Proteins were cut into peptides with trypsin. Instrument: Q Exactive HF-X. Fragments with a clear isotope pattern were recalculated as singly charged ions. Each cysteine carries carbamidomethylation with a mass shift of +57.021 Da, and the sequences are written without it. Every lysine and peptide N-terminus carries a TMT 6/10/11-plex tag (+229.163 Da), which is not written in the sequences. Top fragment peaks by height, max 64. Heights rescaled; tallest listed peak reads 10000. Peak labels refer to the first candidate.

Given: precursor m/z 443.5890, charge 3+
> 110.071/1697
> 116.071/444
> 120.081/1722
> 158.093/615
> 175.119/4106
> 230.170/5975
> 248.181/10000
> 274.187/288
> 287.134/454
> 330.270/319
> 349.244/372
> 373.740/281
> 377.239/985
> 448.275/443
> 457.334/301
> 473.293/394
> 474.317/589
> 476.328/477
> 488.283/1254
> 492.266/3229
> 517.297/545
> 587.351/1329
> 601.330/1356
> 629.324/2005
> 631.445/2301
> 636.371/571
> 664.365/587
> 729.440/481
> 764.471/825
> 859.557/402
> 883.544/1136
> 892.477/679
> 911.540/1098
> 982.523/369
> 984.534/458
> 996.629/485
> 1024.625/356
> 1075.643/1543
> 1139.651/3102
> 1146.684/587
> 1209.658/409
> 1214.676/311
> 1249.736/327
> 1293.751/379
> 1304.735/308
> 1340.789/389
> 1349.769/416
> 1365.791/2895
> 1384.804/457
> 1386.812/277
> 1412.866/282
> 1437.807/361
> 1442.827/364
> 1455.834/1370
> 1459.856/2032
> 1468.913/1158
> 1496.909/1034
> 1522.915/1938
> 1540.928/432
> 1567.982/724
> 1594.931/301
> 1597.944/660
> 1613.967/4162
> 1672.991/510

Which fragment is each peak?
175.119 → y1
488.283 → y4
587.351 → y5
377.239 → b1
492.266 → b2
629.324 → b3
158.093 → y1-NH3
287.134 → y2-NH3
349.244 → a1
601.330 → a3
110.071 → Imm-H
120.081 → Imm-F
230.170 → intact tag

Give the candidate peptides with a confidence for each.
1) FDHLVAIER - 0.99

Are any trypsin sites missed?
No.

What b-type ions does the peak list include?
b1, b2 and b3.

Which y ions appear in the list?
y1, y4 and y5.

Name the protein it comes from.
D-glutamate cyclase, mitochondrial (DGLUCY, Q7Z3D6), residues 428 to 436.